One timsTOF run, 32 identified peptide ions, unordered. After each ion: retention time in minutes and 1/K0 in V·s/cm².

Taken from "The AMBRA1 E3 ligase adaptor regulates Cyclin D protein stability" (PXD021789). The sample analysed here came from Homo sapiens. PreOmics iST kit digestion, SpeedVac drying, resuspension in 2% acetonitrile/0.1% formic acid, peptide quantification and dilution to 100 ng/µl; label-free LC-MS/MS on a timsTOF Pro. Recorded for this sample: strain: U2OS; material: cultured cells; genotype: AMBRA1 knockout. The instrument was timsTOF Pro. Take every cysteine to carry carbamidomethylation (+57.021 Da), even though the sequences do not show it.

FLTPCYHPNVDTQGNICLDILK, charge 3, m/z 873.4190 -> 1/K0 0.995, RT 27.2 min
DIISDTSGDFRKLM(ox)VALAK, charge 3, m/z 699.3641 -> 1/K0 0.965, RT 28.5 min
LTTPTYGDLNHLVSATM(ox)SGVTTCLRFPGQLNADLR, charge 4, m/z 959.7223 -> 1/K0 1.016, RT 32.1 min
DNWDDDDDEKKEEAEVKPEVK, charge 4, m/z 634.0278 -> 1/K0 0.881, RT 11.7 min
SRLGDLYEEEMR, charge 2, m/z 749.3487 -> 1/K0 1.027, RT 16.7 min
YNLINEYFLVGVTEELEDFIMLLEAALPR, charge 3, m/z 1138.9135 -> 1/K0 1.269, RT 47.4 min
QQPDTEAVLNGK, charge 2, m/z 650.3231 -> 1/K0 0.948, RT 10.6 min
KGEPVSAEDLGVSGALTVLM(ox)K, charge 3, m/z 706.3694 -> 1/K0 0.992, RT 25.2 min
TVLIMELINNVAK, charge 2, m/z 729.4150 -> 1/K0 1.058, RT 35.5 min
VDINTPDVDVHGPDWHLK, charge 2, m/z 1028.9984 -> 1/K0 1.188, RT 21.0 min
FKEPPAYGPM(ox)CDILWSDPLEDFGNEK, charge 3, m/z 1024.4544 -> 1/K0 1.053, RT 30.4 min
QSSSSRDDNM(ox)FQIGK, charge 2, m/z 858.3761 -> 1/K0 1.053, RT 8.7 min
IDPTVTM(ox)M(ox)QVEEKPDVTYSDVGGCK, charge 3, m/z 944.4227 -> 1/K0 1.020, RT 17.4 min
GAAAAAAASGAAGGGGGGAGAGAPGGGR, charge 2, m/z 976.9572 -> 1/K0 1.134, RT 7.6 min
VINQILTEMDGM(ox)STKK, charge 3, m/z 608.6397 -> 1/K0 0.890, RT 19.4 min
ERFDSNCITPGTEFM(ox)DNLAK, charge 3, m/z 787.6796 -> 1/K0 0.926, RT 19.5 min
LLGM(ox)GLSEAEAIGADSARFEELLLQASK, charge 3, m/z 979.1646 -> 1/K0 1.072, RT 37.6 min
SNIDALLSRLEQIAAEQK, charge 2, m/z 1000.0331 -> 1/K0 1.257, RT 35.1 min
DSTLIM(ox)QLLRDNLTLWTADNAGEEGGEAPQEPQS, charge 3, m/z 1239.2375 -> 1/K0 1.172, RT 40.3 min
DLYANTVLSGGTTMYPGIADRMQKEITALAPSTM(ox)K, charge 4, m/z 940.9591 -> 1/K0 1.102, RT 32.4 min
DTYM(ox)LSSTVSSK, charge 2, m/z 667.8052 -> 1/K0 0.958, RT 11.6 min
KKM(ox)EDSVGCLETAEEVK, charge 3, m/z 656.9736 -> 1/K0 0.861, RT 11.1 min
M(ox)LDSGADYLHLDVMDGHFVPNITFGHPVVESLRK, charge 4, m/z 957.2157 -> 1/K0 1.138, RT 30.3 min
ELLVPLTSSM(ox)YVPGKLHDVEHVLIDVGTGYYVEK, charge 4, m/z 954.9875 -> 1/K0 1.137, RT 33.7 min
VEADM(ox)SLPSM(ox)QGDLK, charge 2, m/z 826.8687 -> 1/K0 1.054, RT 12.7 min
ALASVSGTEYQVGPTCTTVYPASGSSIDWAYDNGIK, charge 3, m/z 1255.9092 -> 1/K0 1.157, RT 27.5 min
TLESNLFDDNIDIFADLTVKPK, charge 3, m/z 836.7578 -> 1/K0 1.086, RT 35.3 min
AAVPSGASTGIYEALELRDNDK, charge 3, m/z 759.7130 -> 1/K0 0.993, RT 22.9 min
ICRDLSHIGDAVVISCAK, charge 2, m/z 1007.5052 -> 1/K0 1.194, RT 18.5 min
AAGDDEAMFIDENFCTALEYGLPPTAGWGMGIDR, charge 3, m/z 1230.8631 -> 1/K0 1.168, RT 39.1 min
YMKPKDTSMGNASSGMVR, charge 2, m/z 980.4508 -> 1/K0 1.138, RT 21.1 min
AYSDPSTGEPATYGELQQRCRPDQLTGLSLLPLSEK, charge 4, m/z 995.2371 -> 1/K0 1.082, RT 27.0 min